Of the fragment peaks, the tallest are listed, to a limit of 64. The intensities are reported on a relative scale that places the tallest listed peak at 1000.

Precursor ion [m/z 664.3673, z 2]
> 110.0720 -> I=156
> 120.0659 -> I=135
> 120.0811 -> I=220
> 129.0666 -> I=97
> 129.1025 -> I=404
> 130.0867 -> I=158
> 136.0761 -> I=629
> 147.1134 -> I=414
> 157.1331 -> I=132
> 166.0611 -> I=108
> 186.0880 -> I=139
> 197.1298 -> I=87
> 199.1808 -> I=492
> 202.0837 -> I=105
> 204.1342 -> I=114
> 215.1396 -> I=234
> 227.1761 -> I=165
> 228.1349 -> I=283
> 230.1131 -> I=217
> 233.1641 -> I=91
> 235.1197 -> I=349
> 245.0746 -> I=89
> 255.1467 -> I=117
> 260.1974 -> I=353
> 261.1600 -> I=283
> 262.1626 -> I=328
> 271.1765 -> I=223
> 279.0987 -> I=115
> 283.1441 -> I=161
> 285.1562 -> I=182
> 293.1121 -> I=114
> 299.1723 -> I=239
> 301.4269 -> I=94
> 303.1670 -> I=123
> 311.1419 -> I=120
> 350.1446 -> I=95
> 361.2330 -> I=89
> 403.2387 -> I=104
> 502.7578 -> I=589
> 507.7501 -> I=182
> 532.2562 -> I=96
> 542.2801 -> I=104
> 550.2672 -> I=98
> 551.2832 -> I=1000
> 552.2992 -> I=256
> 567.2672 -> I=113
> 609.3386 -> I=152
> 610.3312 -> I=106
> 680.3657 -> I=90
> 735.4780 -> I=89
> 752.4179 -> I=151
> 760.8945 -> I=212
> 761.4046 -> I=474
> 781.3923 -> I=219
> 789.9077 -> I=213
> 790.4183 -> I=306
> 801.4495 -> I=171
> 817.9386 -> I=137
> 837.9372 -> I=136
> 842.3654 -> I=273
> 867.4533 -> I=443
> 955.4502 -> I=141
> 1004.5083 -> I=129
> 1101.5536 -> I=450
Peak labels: immonium H = 110.0720, y1-H2O = 129.1025, y1-NH3 = 130.0867, immonium Y = 136.0761, y1 = 147.1134, a2 = 199.1808, b2 = 227.1761, y2 = 260.1974, PHD internal = 350.1446, y8++ = 502.7578, y9-H2O++ = 542.2801, PHDSL internal = 550.2672, y9++ = 551.2832, y4 = 552.2992, y6 = 752.4179, y7 = 867.4533, y8 = 1004.5083, y9 = 1101.5536
Best hit: LLPHDSLYEIK
Match confidence: high
Mods: none
Calculated monoisotopic mass: 1326.7184 Da
Explained intensity: 44%
Backbone bonds with an ion: 7 of 10
Taxon: Danio rerio
Measured neutral mass: 1326.720 Da
Order not shown by the fragments: S6-L7, Y8-E9

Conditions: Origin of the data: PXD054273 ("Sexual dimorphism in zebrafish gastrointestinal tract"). The sample analysed here came from Danio rerio. Recorded for this sample: material: gastrointestinal tract. The peptides result from digestion with trypsin. Note that the data were acquired on Q Exactive HF with HCD fragmentation.